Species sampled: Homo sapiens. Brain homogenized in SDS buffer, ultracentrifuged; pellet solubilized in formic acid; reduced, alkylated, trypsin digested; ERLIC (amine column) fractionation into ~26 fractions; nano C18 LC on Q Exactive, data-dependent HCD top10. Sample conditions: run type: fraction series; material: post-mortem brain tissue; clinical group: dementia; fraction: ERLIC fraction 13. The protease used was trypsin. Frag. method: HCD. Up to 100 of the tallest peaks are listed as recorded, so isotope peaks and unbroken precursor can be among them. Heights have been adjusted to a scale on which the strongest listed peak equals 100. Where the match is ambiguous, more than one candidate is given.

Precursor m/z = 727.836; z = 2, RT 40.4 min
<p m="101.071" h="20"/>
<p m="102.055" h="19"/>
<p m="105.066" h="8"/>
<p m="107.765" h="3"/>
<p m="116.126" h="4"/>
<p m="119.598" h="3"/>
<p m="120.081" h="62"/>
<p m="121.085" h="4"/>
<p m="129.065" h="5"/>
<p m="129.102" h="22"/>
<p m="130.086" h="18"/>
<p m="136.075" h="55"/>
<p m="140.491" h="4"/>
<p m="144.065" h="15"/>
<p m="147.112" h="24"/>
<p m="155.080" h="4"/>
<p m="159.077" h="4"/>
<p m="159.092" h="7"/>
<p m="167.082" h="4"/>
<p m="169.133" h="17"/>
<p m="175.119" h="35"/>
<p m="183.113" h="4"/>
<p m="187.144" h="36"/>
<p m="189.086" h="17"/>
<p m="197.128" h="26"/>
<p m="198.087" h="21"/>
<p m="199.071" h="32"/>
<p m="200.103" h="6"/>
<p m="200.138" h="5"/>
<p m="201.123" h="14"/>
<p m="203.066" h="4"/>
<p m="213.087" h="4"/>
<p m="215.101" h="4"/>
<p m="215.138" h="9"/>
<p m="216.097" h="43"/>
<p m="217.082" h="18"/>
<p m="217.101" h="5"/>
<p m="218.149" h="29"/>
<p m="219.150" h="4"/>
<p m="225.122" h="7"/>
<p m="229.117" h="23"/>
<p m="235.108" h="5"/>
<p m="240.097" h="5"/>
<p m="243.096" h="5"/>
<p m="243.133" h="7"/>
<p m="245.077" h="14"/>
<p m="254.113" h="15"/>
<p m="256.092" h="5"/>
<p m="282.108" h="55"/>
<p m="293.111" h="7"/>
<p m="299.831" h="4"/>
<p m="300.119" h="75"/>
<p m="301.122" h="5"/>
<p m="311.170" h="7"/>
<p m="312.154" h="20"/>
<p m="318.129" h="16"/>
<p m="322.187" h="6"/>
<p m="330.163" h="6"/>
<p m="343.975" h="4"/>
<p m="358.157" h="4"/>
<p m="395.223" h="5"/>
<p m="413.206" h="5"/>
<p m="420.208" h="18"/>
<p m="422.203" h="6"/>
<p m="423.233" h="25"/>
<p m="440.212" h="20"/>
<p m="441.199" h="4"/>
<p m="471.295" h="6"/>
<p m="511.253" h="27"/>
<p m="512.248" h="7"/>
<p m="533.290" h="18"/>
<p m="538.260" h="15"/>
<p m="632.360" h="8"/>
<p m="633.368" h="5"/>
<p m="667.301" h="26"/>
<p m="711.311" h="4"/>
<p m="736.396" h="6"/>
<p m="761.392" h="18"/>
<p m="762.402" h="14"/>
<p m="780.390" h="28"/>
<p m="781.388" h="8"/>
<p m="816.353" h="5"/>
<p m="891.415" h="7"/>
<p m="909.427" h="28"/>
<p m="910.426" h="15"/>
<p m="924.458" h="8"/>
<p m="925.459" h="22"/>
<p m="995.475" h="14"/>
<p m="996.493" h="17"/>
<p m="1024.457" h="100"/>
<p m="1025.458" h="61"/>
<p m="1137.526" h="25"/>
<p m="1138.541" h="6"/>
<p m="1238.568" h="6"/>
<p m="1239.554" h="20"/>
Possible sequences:
1) DTTIN[Deamidated]EIEDTFR (99%)
Mods: deamidation on N5
Formula: C61H95N15O26
Monoisotopic mass: 1453.6573 Da
Cleavages seen: 10 of 11
Protein: V-type proton ATPase subunit F (ATP6V1F, Q16864)
Location: 42-53
Species: Homo sapiens
Peak assignments: 175.119 = y1, 322.187 = y2, 423.233 = y3, 538.260 = y4, 667.301 = y5, 780.390 = y6, 909.427 = y7, 1024.457 = y8, 1137.526 = y9, 1238.568 = y10, 217.082 = b2, 318.129 = b3, 891.415 = y7-H2O, 199.071 = b2-H2O, 300.119 = b3-H2O, 413.206 = b4-H2O, 189.086 = a2, 312.154 = internal TIN[Deamidated]-H2O, 330.163 = internal TIN[Deamidated], 102.055 = imm E, 120.081 = imm F, 121.085 = imm F 13C, 301.122 = b3-H2O 13C, 781.388 = y6 13C, 910.426 = y7 13C, 1025.458 = y8 13C